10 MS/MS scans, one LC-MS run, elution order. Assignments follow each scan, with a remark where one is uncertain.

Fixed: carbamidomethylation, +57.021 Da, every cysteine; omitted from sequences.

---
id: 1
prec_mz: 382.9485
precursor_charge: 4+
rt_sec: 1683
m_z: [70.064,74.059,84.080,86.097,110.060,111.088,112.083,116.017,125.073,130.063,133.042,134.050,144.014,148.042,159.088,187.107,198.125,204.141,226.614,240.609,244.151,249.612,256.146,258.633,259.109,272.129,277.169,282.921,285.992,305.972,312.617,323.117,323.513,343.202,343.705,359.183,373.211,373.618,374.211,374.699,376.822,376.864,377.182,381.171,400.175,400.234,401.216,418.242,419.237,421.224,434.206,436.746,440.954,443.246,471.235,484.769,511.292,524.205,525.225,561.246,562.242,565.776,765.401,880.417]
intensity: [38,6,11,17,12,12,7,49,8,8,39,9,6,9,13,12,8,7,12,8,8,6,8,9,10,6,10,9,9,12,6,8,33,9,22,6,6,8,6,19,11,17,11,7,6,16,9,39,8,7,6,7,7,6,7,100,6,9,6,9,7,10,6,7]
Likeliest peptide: KNGTCPWLRPDGK
Estimated probability: 0.80
Observed mass: 1527.765 Da
Fragment annotation: 70.064 = Imm-P; 74.059 = y1^2+; 84.080 = Imm-K-17; 86.097 = Imm-L/I; 133.042 = Imm-C(cam); 187.107 = y2-17; 323.513 = y8^3+; 343.202 = y6^2+; 376.864 = y9^3+; 401.216 = b4; 484.769 = y8^2+; 561.246 = b5; 765.401 = int. PWLRPD

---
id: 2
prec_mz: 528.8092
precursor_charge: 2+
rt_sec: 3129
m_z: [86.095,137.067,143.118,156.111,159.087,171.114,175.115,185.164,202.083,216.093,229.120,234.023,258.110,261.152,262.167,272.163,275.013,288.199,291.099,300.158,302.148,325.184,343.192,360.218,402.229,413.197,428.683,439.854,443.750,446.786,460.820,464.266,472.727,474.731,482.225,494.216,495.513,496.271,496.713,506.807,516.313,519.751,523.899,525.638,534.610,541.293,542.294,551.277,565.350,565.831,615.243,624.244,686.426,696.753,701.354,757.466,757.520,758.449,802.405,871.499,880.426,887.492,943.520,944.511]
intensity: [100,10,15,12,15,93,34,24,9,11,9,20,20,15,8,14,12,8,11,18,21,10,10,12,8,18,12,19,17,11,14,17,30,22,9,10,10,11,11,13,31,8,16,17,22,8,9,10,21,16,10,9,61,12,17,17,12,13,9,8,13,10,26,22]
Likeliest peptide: LGEAGLEVLR
Estimated probability: 0.99
PTMs: none | Chemical formula: C46H81N13O15 | Mass error: +6.0 ppm | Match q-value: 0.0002 | Observed mass: 1055.604 Da | Order not fixed by the main ion series: G5-L6, E7-V8, L9-R10
Fragment annotation: 86.095 = Imm-L/I; 143.118 = a2; 171.114 = b2; 258.110 = int. GEA; 272.163 = a3; 288.199 = y2; 300.158 = b3; 443.750 = y8^2+; 516.313 = y4; 541.293 = b6; 686.426 = y6; 757.466 = y7; 943.520 = y9

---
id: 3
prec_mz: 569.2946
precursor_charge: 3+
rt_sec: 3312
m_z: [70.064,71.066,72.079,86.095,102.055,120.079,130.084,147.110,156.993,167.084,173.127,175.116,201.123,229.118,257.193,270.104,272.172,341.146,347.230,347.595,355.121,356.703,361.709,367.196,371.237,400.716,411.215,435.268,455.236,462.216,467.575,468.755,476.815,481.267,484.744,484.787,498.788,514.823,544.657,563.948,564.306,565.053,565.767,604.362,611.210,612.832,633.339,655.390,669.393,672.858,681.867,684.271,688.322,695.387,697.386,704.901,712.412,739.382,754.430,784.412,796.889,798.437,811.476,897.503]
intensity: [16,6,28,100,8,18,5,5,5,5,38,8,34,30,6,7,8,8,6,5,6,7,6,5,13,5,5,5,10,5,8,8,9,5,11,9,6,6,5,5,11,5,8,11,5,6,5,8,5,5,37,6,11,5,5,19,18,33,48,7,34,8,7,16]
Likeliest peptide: LDDPENASFLESIKK
Estimated probability: 0.99
PTMs: none | Chemical formula: C75H120N18O27 | Mass error: +2.9 ppm | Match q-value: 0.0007 | Observed mass: 1704.862 Da | Order not fixed by the main ion series: E5-N6, A7-L10, E11-K14
Fragment annotation: 70.064 = Imm-P; 86.095 = Imm-L/I; 102.055 = Imm-E; 120.079 = Imm-F; 130.084 = y1-17; 147.110 = y1; 201.123 = a2; 229.118 = b2; 341.146 = int. PEN; 604.362 = y5; 633.339 = y11^2+; 672.858 = y12-18^2+; 681.867 = y12^2+; 684.271 = b6; 739.382 = y13^2+; 796.889 = y14^2+

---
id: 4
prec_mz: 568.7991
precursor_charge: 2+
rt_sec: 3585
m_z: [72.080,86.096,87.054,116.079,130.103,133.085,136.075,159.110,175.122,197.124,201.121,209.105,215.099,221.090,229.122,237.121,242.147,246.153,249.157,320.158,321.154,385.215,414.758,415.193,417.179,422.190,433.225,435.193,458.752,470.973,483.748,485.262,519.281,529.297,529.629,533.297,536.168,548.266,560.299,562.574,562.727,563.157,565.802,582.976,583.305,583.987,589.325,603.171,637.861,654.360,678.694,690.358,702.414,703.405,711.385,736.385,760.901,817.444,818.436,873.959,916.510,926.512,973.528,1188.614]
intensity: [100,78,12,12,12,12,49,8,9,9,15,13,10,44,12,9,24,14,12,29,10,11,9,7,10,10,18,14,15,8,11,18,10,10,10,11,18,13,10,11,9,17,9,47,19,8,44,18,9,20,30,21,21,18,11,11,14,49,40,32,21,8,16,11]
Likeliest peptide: YGVDLTELAR
Estimated probability: 0.99
PTMs: none | Chemical formula: C50H81N13O17 | Mass error: -3.2 ppm | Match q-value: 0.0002 | Observed mass: 1135.584 Da | Order not fixed by the main ion series: T6-L8
Fragment annotation: 72.080 = Imm-V; 86.096 = Imm-L/I; 136.075 = Imm-Y; 175.122 = y1; 221.090 = b2; 246.153 = y2; 320.158 = b3; 417.179 = b4-18; 435.193 = b4; 458.752 = y8^2+; 548.266 = b5; 589.325 = y5; 702.414 = y6; 817.444 = y7; 916.510 = y8; 973.528 = y9

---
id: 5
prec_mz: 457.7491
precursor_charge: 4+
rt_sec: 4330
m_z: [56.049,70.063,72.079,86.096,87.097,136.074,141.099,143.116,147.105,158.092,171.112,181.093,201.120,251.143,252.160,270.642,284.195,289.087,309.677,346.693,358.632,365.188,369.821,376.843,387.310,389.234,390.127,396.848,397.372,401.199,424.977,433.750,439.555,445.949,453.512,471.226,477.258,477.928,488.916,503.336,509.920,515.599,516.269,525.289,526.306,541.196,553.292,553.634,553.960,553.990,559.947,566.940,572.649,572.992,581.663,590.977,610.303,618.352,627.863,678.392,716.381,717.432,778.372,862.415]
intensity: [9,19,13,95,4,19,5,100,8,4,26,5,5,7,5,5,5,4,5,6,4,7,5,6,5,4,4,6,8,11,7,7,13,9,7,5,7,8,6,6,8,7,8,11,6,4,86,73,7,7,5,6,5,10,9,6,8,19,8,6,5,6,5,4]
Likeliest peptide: GLLDIHMPAYVDSIRK
Estimated probability: 0.85
PTMs: none | Chemical formula: C82H134N22O23S | Mass error: -2.2 ppm | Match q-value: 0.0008 | Observed mass: 1826.967 Da | Order not fixed by the main ion series: G1-L2, I5-Y10, S13-K16
Fragment annotation: 70.063 = Imm-P; 72.079 = Imm-V; 86.096 = Imm-L/I; 87.097 = Imm-L/I isotope; 136.074 = Imm-Y; 143.116 = a2; 171.112 = b2; 284.195 = b3; 309.677 = y5^2+; 477.258 = y12^3+; 503.336 = y4; 515.599 = y13^3+; 516.269 = y9-17^2+; 553.292 = y14^3+; 618.352 = y5; 717.432 = y6

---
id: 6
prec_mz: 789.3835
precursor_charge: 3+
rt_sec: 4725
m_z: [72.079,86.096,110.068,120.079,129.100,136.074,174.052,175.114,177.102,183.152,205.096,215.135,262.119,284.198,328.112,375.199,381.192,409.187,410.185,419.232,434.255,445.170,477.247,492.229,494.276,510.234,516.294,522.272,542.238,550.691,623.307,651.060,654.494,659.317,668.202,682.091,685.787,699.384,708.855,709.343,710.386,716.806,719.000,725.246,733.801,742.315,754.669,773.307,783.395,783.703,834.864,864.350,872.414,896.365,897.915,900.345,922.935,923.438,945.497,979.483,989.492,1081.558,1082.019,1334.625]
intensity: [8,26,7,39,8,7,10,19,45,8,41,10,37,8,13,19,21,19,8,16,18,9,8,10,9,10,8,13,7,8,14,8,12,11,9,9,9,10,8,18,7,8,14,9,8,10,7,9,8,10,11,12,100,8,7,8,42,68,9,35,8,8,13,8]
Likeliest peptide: GFGFITPDDGGEDLFVHQSSIK
Estimated probability: 0.90
PTMs: none | Chemical formula: C107H156N26O35 | Mass error: +2.5 ppm | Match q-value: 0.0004 | Observed mass: 2365.129 Da | Order not fixed by the main ion series: G1-F2, P7-D9, G10-L14, F15-V16, H17-Q18, S19-K22
Fragment annotation: 72.079 = Imm-V; 86.096 = Imm-L/I; 120.079 = Imm-F; 177.102 = a2; 205.096 = b2; 262.119 = b3; 328.112 = int. PDD; 381.192 = a4; 409.187 = b4; 419.232 = int. GFIT; 434.255 = y4; 494.276 = a5; 522.272 = b5; 623.307 = b6; 699.384 = y6; 708.855 = y13^2+; 783.703 = parent-17^3+; 872.414 = y16^2+; 922.935 = y17^2+; 923.438 = y17^2+ isotope; 945.497 = y8; 979.483 = y18^2+

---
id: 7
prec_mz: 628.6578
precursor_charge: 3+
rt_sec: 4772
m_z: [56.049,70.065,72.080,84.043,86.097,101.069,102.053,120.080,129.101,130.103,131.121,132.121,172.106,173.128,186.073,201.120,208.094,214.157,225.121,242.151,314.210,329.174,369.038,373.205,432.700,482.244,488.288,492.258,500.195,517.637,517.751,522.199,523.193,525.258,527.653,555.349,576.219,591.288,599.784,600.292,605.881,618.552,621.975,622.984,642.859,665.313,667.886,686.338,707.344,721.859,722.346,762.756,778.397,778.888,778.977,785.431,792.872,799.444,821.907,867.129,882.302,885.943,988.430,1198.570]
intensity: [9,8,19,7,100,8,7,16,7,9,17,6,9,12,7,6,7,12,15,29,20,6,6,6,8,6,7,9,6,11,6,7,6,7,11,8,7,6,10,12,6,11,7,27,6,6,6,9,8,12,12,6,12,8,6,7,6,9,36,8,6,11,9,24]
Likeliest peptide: LQSILMPLSEFDHPEK
Estimated probability: 0.99
PTMs: none | Chemical formula: C85H134N20O26S | Mass error: +0.9 ppm | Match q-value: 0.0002 | Observed mass: 1882.952 Da | Order not fixed by the main ion series: P7-L8, S9-H13, P14-K16
Fragment annotation: 70.065 = Imm-P; 84.043 = Imm-E-18; 86.097 = Imm-L/I; 101.069 = Imm-Q; 120.080 = Imm-F; 129.101 = y1-18; 214.157 = a2; 225.121 = b2-17; 242.151 = b2; 373.205 = y3; 492.258 = y4-18; 555.349 = b5; 591.288 = y10-17^2+; 599.784 = y10^2+; 622.984 = parent-17^3+; 665.313 = y11^2+; 721.859 = y12^2+; 778.397 = y13^2+; 821.907 = y14^2+; 885.943 = y15^2+; 988.430 = y8; 1198.570 = y10

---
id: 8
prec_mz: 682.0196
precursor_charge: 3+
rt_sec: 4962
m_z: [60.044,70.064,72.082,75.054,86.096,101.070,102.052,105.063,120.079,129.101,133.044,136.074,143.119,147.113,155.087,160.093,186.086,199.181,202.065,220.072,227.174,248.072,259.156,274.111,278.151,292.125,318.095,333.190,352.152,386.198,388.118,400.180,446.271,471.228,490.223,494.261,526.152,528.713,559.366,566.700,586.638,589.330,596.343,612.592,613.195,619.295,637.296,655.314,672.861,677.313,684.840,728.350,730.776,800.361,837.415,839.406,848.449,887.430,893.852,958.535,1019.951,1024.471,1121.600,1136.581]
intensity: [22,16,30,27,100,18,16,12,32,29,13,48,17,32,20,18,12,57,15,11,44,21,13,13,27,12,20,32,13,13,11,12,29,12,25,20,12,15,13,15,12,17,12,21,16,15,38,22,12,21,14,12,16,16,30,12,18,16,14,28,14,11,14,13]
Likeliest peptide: FGSILASCSYDGQVIIWK
Estimated probability: 0.90
PTMs: only the fixed ones | Chemical formula: C94H142N22O27S | Mass error: +11.4 ppm | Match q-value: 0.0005 | Observed mass: 2043.037 Da | Order not fixed by the main ion series: F1-S3, I4-A6, C8-S9, D11-V14
Fragment annotation: 60.044 = Imm-S; 72.082 = Imm-V; 86.096 = Imm-L/I; 101.070 = Imm-Q; 120.079 = Imm-F; 129.101 = y1-18; 133.044 = Imm-C(cam); 136.074 = Imm-Y; 147.113 = y1; 292.125 = b3; 333.190 = y2; 400.180 = int. DGQV; 446.271 = y3; 559.366 = y4; 589.330 = b6; 684.840 = y11^2+; 728.350 = y12^2+; 958.535 = y8; 1121.600 = y9

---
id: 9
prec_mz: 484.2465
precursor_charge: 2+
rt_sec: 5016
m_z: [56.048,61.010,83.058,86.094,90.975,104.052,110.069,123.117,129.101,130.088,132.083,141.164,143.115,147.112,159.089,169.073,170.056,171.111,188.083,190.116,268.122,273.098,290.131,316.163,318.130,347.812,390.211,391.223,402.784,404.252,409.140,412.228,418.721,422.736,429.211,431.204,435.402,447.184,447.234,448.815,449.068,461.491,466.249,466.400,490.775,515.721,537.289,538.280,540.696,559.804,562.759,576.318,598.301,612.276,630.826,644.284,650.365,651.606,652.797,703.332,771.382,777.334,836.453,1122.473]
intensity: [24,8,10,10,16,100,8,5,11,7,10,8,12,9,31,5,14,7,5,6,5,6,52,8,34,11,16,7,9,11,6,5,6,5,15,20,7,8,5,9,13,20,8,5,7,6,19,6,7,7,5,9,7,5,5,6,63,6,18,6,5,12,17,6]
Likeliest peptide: MWIFGWK
Estimated probability: 0.98
PTMs: none | Chemical formula: C50H66N10O8S | Mass error: -0.1 ppm | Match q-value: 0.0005 | Observed mass: 966.478 Da | Order not fixed by the main ion series: G5-W6
Fragment annotation: 86.094 = Imm-L/I; 104.052 = Imm-M; 129.101 = y1-18; 130.088 = y1-17; 147.112 = y1; 159.089 = Imm-W; 290.131 = a2; 316.163 = y2-17; 318.130 = b2; 390.211 = y3; 418.721 = y6^2+; 431.204 = b3; 537.289 = y4; 650.365 = y5; 836.453 = y6

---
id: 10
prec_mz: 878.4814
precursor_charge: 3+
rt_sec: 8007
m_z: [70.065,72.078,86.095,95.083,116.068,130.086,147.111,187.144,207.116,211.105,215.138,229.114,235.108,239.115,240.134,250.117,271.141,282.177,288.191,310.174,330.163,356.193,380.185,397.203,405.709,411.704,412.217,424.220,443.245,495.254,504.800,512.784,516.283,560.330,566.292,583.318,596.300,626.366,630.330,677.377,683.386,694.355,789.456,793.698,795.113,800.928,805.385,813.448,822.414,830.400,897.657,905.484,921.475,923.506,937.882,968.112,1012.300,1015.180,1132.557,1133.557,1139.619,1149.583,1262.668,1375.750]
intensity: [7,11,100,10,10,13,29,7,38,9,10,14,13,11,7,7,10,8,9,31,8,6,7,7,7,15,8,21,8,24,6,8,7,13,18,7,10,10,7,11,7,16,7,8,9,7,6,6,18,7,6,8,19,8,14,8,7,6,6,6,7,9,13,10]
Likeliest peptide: AYPLADAQLTITILDLVQQAANYK
Estimated probability: 0.99
PTMs: none | Chemical formula: C120H193N29O37 | Mass error: +4.2 ppm | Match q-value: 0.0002 | Observed mass: 2632.422 Da | Order not fixed by the main ion series: A1-Y2, P3-A5, D6-Q8, L9-T12, D15-L16
Fragment annotation: 70.065 = Imm-P; 86.095 = Imm-L/I; 130.086 = y1-17; 147.111 = y1; 187.144 = int. LT-28; 215.138 = int. LT; 235.108 = b2; 271.141 = int. QAA; 310.174 = y2; 356.193 = int. VQQ; 397.203 = int. PLAD; 411.704 = y7^2+; 424.220 = y3; 443.245 = int. TILD; 495.254 = y4; 516.283 = b5; 566.292 = y5; 596.300 = int. PLADAQ; 694.355 = y6; 805.385 = y7-17; 822.414 = y7; 830.400 = b8; 921.475 = y8; 1132.557 = y10-17; 1133.557 = y10-17 isotope; 1149.583 = y10; 1262.668 = y11; 1375.750 = y12

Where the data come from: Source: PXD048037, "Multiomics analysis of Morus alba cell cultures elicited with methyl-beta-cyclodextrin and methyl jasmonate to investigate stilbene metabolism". The sample comes from Morus alba. Recorded for this sample: material: suspension culture cells; extract: total protein, phenol extraction, tryptic digest; treatment: control (unelicited); time: 24 h. Digestion of the proteins employed trypsin. Recorded with CID fragmentation (instrument: 6550 iFunnel Q-TOF LC/MS).